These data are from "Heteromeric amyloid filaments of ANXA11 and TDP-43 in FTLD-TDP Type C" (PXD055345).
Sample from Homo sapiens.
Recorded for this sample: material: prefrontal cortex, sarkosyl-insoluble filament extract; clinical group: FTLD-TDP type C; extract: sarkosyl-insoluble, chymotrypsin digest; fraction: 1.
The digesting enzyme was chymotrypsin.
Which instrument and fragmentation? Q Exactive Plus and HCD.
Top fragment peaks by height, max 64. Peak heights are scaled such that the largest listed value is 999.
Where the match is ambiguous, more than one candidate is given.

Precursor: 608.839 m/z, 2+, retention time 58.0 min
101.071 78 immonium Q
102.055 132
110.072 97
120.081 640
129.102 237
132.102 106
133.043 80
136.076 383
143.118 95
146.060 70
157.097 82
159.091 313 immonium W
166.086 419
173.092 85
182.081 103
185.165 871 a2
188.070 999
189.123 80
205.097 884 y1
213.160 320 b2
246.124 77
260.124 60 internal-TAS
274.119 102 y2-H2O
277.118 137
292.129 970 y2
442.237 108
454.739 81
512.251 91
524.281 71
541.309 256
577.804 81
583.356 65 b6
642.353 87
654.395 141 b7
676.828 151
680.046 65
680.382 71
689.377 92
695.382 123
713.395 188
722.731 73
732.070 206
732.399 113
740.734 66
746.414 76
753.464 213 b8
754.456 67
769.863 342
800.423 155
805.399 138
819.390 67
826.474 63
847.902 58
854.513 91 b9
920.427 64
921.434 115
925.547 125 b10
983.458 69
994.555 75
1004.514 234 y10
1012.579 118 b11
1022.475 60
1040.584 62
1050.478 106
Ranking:
1. LVGGKQAVTASW [confident, 99%]
Modified residues: none; Chemical formula: C55H89N15O16; Monoisotopic mass: 1215.6612 Da; Matched intensity: 39%; Backbone bonds with an ion: 7 of 11; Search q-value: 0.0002; Protein match: WD repeat-containing protein 37 (WDR37, Q9Y2I8); Position in protein: 290-301; Species: Homo sapiens; Order taken from the database: L1-V2, G3-Q6